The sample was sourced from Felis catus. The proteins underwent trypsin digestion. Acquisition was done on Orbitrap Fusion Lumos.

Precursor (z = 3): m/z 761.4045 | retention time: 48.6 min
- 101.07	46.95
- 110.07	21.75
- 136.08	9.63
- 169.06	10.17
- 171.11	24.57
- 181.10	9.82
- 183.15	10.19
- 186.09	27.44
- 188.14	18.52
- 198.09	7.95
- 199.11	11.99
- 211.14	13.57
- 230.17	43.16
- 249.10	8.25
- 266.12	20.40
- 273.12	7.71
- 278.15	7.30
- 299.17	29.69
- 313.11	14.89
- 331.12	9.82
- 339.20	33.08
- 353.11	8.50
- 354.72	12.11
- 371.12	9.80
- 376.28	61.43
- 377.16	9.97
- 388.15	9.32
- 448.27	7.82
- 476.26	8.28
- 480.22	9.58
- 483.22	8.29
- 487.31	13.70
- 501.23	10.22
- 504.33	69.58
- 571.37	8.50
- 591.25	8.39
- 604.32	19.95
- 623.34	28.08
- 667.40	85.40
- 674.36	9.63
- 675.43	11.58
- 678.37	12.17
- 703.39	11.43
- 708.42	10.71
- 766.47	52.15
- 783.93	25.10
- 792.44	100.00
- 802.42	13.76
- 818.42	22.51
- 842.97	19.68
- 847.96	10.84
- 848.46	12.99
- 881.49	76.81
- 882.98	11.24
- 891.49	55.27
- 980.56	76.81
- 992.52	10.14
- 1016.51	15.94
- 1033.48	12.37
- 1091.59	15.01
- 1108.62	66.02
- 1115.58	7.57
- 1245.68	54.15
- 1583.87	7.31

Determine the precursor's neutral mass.
The value is 2281.192 Da, the product of (m/z − 1.00728) and 3.

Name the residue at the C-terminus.
K = lysine.

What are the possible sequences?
{"LGQSDPTPLQHQVDVYQK[TMT6plex]": "99%"}

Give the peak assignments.
y11^2 792.44, y3 667.40, y5 881.49, y6 980.56, y2 504.33, y7 1108.62, y1 376.28, y13^2 891.49, y8 1245.68, y4 766.47, immonium Q 101.07, tag ion 230.17, int(PLQ) 339.20, b3 299.17, y8^2 623.34, int(GQ) 186.09, y11-NH3^2 783.93, b2 171.11, immonium H 110.07, int(QH) 266.12, int(PLQHQ) 604.32, y12^2 842.97, y7-NH3 1091.59, int(QSD-H2O) 313.11, y2-NH3 487.31, int(PL) 211.14, y9-H2O^2 678.37, int(PT) 199.11, int(PLQHQV) 703.39, y13-NH3^2 882.98, b5 501.23, int(PL-CO) 183.15, y15^2 992.52, int(PT-H2O) 181.10, int(QSD) 331.12, immonium Y 136.08, int(PTPLQH) 674.36, int(HQVD) 480.22, int(GQSD) 388.15, b5-H2O 483.22, int(PLQH) 476.26, int(GQS) 273.12, y11 1583.87

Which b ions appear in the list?
b2, b3 and b5.